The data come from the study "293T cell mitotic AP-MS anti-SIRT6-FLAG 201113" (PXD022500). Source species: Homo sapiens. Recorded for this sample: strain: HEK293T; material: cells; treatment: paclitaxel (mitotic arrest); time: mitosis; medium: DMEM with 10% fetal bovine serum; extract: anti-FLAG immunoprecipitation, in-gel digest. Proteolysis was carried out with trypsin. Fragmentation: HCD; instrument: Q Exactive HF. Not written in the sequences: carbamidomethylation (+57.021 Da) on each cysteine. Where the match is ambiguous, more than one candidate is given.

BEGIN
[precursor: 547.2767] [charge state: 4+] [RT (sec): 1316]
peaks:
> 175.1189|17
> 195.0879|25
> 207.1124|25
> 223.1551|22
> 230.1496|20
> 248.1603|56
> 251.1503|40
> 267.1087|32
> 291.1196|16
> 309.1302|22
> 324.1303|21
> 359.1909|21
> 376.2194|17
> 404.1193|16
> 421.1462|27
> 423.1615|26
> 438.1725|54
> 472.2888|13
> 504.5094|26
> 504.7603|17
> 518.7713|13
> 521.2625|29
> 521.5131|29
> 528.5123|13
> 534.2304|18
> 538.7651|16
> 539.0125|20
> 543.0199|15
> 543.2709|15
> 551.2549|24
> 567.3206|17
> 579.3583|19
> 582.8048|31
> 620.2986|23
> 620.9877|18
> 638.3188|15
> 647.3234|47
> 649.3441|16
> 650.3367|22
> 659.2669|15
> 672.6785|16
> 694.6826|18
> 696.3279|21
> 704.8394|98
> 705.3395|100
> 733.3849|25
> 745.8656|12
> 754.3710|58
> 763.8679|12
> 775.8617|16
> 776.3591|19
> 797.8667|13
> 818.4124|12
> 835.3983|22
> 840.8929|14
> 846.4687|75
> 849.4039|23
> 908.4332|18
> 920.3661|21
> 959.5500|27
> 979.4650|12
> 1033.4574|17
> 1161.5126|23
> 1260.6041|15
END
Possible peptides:
  NGHEIKVDEERENFLQTK (confidence 99%)
Calculated mass: 2185.0764 Da
Precursor mass error: +0.6 ppm
Explained intensity: 57%
Protein's organism: Homo sapiens
Neutral mass: 2185.078 Da
Labelled peaks:
195.0879	int. GH
230.1496	y2-H2O+
248.1603	y2+
267.1087	int. HE
291.1196	b3-H2O+
309.1302	b3+
324.1303	int. GHE
359.1909	y3-NH3+
376.2194	y3+
421.1462	b4-NH3+
438.1725	b4+
504.5094	y16++++
504.7603	y16++++ M+1
534.2304	b5-NH3+
543.0199	precursor-NH3++++
543.2709	precursor-NH3++++ M+1
551.2549	b5+
582.8048	y9++
638.3188	y10-H2O++
647.3234	y10++
696.3279	y11-NH3++
704.8394	y11++
705.3395	y11++ M+1
733.3849	y6-NH3+
745.8656	y12-NH3++
754.3710	y12++
775.8617	b13++
776.3591	b13++ M+1
818.4124	y13++
840.8929	b14-NH3++
849.4039	b14++